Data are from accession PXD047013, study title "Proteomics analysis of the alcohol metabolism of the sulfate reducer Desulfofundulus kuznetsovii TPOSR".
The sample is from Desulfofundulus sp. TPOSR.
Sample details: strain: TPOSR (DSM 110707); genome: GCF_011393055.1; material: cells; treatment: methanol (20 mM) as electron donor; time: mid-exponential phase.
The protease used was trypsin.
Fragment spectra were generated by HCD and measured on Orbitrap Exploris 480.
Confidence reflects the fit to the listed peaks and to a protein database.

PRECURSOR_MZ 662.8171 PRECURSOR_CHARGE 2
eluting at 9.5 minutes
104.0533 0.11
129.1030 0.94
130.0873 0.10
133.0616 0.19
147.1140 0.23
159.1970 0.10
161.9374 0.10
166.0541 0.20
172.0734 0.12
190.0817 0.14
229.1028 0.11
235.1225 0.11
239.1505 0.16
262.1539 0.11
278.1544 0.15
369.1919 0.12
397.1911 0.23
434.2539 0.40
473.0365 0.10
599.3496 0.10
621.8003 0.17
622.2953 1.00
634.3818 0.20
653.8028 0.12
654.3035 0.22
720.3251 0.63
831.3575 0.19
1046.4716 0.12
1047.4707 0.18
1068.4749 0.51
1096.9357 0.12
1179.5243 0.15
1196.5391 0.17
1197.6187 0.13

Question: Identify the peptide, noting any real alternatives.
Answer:
  KQGYQPSEEMK	almost certain

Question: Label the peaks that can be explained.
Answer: 147.1140 (y(1)), 278.1544 (y(2)), 720.3251 (y(6)), 1068.4749 (y(9)), 1196.5391 (y(10)), 1047.4707 (b(9)), 129.1030 (y(1)-H2O), 130.0873 (y(1)-NH3), 831.3575 (y(7)-NH3), 1179.5243 (y(10)-NH3), 239.1505 (b(2)-H2O), 653.8028 (parent-H2O++), 654.3035 (parent-NH3++), 104.0533 (Imm-M)

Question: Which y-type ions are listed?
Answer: y1, y2, y6, y9 and y10.

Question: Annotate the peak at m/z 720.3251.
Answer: m/z 720.3251 is assigned as y(6), that is, the last 6 residues (PSEEMK), charge 1+.

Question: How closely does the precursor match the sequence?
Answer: Theoretical m/z = 662.8137, thus error = +5.1 ppm.